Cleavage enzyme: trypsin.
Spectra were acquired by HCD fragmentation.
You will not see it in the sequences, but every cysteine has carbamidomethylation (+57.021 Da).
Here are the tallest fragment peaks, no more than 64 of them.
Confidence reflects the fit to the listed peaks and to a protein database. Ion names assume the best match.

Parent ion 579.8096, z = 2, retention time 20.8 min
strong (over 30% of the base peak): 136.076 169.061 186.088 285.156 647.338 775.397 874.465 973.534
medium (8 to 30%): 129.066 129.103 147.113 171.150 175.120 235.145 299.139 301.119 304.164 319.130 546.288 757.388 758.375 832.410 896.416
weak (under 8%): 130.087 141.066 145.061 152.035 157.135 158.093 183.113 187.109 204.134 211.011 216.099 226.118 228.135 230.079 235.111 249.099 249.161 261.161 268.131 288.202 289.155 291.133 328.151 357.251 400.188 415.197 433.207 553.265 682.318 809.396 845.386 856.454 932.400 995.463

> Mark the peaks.
175.120  y1 +R
304.164  y2 +E
433.207  y3 +E
546.288  y4 +L
647.338  y5 +T
775.397  y6 +Q
874.465  y7 +V
973.534  y8 +V
186.088  b2 +GQ
285.156  b3 +V
415.197  y3-H2O
757.388  y6-H2O
758.375  y6-NH3
856.454  y7-H2O
169.061  b2-NH3
268.131  b3-NH3
158.093  a2
228.135  QV internal

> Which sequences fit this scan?
* GQVVQTLEER - confident, 99%